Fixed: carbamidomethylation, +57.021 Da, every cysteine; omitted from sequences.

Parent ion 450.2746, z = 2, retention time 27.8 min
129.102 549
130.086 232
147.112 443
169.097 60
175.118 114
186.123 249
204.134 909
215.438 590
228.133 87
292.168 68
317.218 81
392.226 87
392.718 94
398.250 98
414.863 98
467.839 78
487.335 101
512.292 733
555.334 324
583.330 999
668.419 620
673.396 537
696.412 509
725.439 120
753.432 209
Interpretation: RIQNAIGK
Posterior probability: 0.99
Elemental formula: C38H70N14O11
Calculated mass: 898.5348 Da
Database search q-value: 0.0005
Protein match: Methyl-accepting chemotaxis sensory transducer (NAMH_0824, B9L9B9)
Precursor neutral mass: 898.535 Da
Stretches of unproven order: R1-Q3
Interpreted peaks: y1-H2O = 129.102 | y1-NH3 = 130.086 | y1 = 147.112 | y2-H2O = 186.123 | y2 = 204.134 | b5^2 = 292.168 | y3 = 317.218 | b3 = 398.250 | b4 = 512.292 | a5 = 555.334 | b5 = 583.330 | a6 = 668.419 | b6 = 696.412 | a7 = 725.439 | b7 = 753.432

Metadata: The sample was obtained from Nautilia sp. PV-1. Experimental condition: strain: PV-1; material: cells; genome: NZ_CP026530. Cleavage enzyme: trypsin. Measured on Q Exactive HF.